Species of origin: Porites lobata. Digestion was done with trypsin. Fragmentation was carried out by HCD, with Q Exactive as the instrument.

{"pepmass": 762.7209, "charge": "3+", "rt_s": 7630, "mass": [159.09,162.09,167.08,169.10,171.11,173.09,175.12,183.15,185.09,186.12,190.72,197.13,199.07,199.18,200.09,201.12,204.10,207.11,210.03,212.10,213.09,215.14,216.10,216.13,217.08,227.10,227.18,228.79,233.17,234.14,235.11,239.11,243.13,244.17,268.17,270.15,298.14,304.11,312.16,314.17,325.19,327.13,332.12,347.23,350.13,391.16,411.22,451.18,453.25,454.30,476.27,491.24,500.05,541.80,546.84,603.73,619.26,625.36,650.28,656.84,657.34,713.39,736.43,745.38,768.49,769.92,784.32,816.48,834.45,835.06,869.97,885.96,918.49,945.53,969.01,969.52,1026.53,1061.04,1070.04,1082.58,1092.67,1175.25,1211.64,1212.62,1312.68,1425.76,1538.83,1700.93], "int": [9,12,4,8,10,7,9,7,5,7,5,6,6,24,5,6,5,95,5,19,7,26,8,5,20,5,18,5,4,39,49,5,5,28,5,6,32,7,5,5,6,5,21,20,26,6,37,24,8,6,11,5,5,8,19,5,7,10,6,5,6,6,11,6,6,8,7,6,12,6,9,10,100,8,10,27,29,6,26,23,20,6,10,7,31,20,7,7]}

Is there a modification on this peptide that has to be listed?
No modification to report.

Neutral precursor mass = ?
With 1.00728 as the proton mass, (m/z − 1.00728) × 3 = 2285.141 Da.

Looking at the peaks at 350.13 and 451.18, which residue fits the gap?
The gap amounts to 101.05; the matching residue is threonine (T) at residue mass 101.05.

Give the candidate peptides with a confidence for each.
FSDTPAELITEHEVQIELSK (prob. 99%)

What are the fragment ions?
y2 234.14; y3 347.23; y4 476.27; y7 816.48; y8 945.53; y9 1082.58; y9++ 541.80; y10 1211.64; y11 1312.68; y11++ 656.84; y12 1425.76; y12++ 713.39; y13++ 769.92; y14++ 834.45; y15++ 869.97; y16++ 918.49; y17++ 969.01; y18++ 1026.53; y19++ 1070.04; b2 235.11; b3 350.13; b4 451.18; y2-H2O 216.13; y19-H2O++ 1061.04; b3-H2O 332.12; a2 207.11; internal PA 169.10; internal IT-H2O 197.13; internal DT-H2O 199.07; internal LI-CO 199.18; internal LS 201.12; internal IT 215.14; internal DT 217.08; internal LI 227.18; internal EL 243.13; internal TPA 270.15; internal PAE 298.14; internal SDT 304.11; internal AEL 314.17; internal PAEL 411.22; internal PAELIT 625.36; y11++ M+1 657.34

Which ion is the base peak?
The peak at m/z 918.49 belongs to y16++, i.e. the last 16 residues (PAELITEHEVQIELSK), charge 2+.